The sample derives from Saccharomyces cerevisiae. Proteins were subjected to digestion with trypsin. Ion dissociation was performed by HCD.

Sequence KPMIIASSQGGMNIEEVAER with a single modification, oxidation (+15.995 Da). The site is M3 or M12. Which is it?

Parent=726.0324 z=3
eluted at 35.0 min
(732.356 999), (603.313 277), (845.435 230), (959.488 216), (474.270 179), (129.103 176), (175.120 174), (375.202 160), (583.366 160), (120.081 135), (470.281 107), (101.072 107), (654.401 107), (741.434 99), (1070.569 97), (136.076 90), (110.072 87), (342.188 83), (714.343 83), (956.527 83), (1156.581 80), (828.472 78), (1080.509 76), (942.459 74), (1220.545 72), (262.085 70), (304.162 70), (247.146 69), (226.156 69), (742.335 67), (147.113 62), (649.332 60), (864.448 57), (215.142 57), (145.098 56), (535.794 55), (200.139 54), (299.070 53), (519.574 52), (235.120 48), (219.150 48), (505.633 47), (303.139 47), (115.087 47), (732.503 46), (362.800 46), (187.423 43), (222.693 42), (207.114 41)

KPMIIASSQGGM(+15.99)NIEEVAER, modified at M12. M12 accounts for b4 at 470.281, b5 at 583.366 and b6 at 654.401, which M3 cannot do.

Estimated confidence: 0.99
Ion assignments: 175.12 = y1, 304.16 = y2, 375.20 = y3, 474.27 = y4, 603.31 = y5, 732.36 = y6, 845.44 = y7, 959.49 = y8, 226.16 = b2, 470.28 = b4, 583.37 = b5, 654.40 = b6, 741.43 = b7, 828.47 = b8, 956.53 = b9, 1070.57 = b11, 535.79 = b11 2+, 714.34 = y6-H2O, 942.46 = y8-NH3, 262.09 = int M(+15.99)N, 342.19 = int PMI, 101.07 = imm(Q)